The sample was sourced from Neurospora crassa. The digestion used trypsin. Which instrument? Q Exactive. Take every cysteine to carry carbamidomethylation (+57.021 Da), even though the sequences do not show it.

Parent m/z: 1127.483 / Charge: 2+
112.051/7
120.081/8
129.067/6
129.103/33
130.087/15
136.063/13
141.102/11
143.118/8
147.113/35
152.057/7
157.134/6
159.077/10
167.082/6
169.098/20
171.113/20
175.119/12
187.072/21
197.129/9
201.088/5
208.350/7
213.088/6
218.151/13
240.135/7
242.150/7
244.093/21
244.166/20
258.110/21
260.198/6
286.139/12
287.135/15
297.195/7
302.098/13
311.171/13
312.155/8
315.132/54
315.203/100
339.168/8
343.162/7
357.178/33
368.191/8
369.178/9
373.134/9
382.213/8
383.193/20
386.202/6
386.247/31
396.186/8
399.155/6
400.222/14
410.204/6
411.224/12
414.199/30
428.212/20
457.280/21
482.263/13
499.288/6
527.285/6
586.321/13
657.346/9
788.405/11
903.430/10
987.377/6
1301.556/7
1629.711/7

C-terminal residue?
Lysine, written K.

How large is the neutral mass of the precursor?
2252.951 Da, calculated as (m/z − 1.00728) × 2.

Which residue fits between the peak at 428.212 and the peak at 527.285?
The peaks are 99.073 apart, matching valine (V) with residue mass 99.068.

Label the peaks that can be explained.
y(1) +K 147.113 | y(2) +A 218.151 | y(3) +P 315.203 | y(4) +A 386.247 | y(5) +A 457.280 | y(6) +E 586.321 | y(8) +MA 788.405 | y(9) +D 903.430 | b(2) +IG 171.113 | b(3) +A 242.150 | b(4) +D 357.178 | b(5) +A 428.212 | b(6) +V 527.285 | y(1)-H2O 129.103 | y(1)-NH3 130.087 | y(3)-H2O 297.195 | y(13)-H3PO4 1301.556 | y(17)-H3PO4 1629.711 | b(4)-H2O 339.168 | b(5)-H2O 410.204 | a(2) 143.118 | a(5) 400.222 | a(6) 499.288 | internal GA 129.067 | internal AP-CO 141.102 | internal AD-CO 159.077 | internal AP 169.098 | internal AD 187.072 | internal EA 201.088 | internal AAP 240.135 | internal GAD 244.093 | internal ADA 258.110 | internal DAV 286.139 | internal AAPA 311.171 | internal GADA 315.132 | internal DAVG 343.162 | internal EAAP 369.178

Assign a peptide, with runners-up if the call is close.
IGADAVGEAADS[+79.9663]DVDMAEAAPAK
How sure: firm
Not ruled out: none